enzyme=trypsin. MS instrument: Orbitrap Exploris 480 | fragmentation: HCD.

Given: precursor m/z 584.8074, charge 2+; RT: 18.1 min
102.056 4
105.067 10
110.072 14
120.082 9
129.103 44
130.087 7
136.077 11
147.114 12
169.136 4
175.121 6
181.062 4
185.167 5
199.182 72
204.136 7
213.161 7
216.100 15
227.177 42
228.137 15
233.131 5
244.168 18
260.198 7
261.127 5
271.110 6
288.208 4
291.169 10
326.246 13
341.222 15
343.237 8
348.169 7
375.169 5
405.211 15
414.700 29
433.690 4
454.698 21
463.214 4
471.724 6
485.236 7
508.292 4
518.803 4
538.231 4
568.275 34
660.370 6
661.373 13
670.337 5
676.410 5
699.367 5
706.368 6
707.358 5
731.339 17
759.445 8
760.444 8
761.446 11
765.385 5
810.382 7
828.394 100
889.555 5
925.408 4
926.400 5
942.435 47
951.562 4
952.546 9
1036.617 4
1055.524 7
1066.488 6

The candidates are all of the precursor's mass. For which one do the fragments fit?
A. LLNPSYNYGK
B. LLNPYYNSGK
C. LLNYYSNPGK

Answer: B
The counts of b and y ions that match are 10 for A, 13 for B and 9 for C.

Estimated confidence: secure
Fragment ions: y1 = 147.114, y2 = 204.136, y3 = 291.169, y4 = 405.211, y5 = 568.275, y6 = 731.339, y7 = 828.394, y7²⁺ = 414.700, y8 = 942.435, y8²⁺ = 471.724, y9 = 1055.524, b2 = 227.177, b3 = 341.222, y1-H2O = 129.103, y1-NH3 = 130.087, y7-H2O = 810.382, y8-NH3 = 925.408, y8-NH3²⁺ = 463.214, a2 = 199.182, internal LN = 228.137, internal PY-CO = 233.131, internal PY = 261.127, internal NPY = 375.169, internal NPYY = 538.231, Y immonium = 136.077